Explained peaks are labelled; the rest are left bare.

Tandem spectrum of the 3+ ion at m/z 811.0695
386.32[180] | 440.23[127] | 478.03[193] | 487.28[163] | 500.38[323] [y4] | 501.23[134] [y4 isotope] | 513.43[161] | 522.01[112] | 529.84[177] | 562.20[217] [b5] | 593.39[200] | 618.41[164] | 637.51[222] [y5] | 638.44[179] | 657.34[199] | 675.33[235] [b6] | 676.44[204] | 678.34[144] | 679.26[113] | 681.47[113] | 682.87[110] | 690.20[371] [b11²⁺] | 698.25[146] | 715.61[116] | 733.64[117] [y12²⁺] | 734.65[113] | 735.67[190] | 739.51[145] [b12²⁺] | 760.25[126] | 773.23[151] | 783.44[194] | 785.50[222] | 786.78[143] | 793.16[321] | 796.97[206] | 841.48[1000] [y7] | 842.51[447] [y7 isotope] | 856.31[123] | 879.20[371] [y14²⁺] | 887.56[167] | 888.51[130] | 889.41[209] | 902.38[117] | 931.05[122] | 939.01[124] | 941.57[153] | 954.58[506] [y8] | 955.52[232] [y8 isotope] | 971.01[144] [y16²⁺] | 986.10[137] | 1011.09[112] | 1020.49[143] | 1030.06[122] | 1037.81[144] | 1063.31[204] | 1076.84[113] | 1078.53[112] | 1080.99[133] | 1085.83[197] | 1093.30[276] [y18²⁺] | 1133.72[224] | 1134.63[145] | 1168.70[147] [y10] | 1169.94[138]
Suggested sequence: DMDEAIKYHC(+57.02)DVLGFHVLLR (prob. 99%)
Modified residues: carbamidomethylation on C10 | Mass error: +1.7 ppm | Share of listed intensity explained: 39% | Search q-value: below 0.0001 | Species: Cutibacterium granulosum | Measured neutral mass: 2430.187 Da

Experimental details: Origin (species): Cutibacterium granulosum DSM 20700. Peptides were produced with trypsin as the protease. Instrument: Orbitrap Fusion Lumos (fragmentation by CID). Fragment masses are of low resolution, good to about 0.5 m/z.